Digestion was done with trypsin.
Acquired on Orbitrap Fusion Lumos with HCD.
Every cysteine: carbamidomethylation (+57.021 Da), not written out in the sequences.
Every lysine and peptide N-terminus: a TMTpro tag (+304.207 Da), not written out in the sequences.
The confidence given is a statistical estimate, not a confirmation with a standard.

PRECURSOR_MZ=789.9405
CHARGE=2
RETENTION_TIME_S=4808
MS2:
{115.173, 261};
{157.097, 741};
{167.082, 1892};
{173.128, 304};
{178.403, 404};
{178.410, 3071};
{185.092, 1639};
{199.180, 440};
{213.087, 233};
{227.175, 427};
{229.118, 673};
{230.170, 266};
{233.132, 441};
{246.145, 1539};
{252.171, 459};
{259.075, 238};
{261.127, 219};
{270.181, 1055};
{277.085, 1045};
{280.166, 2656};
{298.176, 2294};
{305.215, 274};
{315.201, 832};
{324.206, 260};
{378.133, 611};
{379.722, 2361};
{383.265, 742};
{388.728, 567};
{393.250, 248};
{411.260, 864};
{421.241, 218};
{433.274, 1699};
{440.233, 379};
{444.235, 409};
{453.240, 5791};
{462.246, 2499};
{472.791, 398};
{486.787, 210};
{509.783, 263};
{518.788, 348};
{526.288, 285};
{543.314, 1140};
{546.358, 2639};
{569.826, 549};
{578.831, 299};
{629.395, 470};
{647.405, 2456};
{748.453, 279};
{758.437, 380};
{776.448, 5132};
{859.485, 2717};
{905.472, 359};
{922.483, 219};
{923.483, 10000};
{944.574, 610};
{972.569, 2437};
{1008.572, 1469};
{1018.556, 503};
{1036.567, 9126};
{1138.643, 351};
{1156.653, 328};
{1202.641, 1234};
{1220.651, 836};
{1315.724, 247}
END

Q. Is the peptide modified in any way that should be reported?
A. Yes. Reportable: oxidation on M5.

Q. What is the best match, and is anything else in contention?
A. QLTEM(+15.99)LPSILN (confidence 99%)

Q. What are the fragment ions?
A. internal-PS-CO 157.10, internal-PS-H2O 167.08, internal-PS 185.09, internal-IL-CO 199.18, internal-IL 227.18, y_2-NH3+ 229.12, internal-M(+15.99)L-CO 233.13, y_2+ 246.15, internal-EM(+15.99)-H2O 259.08, internal-M(+15.99)L 261.13, internal-EM(+15.99) 277.09, internal-LPS-H2O 280.17, internal-LPS 298.18, whole tag 305.22, internal-TEM(+15.99) 378.13, internal-LPSI 411.26, b_1+ 433.27, y_5-NH3+ 526.29, y_5+ 543.31, b_2+ 546.36, b_3-H2O+ 629.40, b_3+ 647.41, a_4+ 748.45, b_4-H2O+ 758.44, b_4+ 776.45, b_5-CH4SO+ 859.49, b_5-H2O+ 905.47, b_5+ 923.48, b_6-CH4SO+ 972.57, a_6+ 1008.57, b_6-H2O+ 1018.56, b_6+ 1036.57, b_8-CH4SO+ 1156.65, b_8-H2O+ 1202.64, b_8+ 1220.65, b_9-H2O+ 1315.72

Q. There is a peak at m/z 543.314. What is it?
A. m/z 543.314: y_5+, the last 5 residues (PSILN), charge 1+.

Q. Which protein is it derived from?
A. Transcription factor BTF3 (BTF3, P20290), residues 142 to 152.

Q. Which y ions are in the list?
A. y2 and y5.